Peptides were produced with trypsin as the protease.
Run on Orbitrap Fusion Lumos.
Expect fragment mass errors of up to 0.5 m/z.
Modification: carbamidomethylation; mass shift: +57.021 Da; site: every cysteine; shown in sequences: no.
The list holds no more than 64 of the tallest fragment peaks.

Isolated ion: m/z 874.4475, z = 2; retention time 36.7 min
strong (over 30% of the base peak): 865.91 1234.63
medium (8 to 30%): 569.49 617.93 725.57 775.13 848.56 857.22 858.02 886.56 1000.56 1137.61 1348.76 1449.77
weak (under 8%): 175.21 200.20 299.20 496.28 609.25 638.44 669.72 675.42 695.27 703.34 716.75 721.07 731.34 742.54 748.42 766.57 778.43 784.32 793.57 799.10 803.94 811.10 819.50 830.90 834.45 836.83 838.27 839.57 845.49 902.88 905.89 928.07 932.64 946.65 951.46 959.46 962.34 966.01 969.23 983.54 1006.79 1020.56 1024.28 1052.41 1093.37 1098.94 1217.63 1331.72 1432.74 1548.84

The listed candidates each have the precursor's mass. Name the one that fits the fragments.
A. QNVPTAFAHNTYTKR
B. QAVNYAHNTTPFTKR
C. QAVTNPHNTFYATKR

C, namely QAVTNPHNTFYATKR. Looking at matched b and y ions, we get 4 for A, 8 for B and 16 for C.

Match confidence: 99%
Annotation:
175.21	y_1+
638.44	y_5+
886.56	y_7+
1000.56	y_8+
1137.61	y_9+
569.49	y_9++
1234.63	y_10+
617.93	y_10++
1348.76	y_11+
1449.77	y_12+
725.57	y_12++
1548.84	y_13+
775.13	y_13++
200.20	b_2+
299.20	b_3+
748.42	b_7+
983.54	y_8-NH3+
1217.63	y_10-NH3+
1331.72	y_11-NH3+
1432.74	y_12-NH3+
496.28	b_5-H2O+
731.34	b_7-NH3+
845.49	b_8-NH3+
834.45	a_8+
865.91	parent-H2O++